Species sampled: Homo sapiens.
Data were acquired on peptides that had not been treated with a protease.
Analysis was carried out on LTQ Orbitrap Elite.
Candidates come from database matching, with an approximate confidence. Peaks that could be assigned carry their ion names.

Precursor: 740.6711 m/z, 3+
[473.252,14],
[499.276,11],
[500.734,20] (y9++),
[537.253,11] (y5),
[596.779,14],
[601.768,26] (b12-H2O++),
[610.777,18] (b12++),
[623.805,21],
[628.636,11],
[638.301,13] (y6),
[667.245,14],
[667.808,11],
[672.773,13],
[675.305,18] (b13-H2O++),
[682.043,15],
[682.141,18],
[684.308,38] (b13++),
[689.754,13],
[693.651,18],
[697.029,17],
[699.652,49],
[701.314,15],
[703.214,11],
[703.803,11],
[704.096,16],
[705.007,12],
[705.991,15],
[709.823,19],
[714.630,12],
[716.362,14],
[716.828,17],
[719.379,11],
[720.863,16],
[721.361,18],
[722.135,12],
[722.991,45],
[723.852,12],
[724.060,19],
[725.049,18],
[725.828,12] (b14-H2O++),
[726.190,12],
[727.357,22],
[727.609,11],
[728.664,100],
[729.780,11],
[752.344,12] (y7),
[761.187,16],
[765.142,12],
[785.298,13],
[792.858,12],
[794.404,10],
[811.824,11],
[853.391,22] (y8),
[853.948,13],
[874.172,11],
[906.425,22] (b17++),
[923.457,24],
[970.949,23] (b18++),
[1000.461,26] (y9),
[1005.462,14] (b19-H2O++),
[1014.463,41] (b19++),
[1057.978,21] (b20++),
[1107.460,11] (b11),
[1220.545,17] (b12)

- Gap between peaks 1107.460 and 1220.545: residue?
  The residue matching the gap of 113.085 is leucine or isoleucine (L/I), residue mass 113.084.

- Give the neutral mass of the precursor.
  (m/z − 1.00728) × 3 = 2218.991 Da.

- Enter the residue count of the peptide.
  The peptide is 21 residues long.

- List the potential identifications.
  1. SETESRGSESGIFTNTKESSS	near certain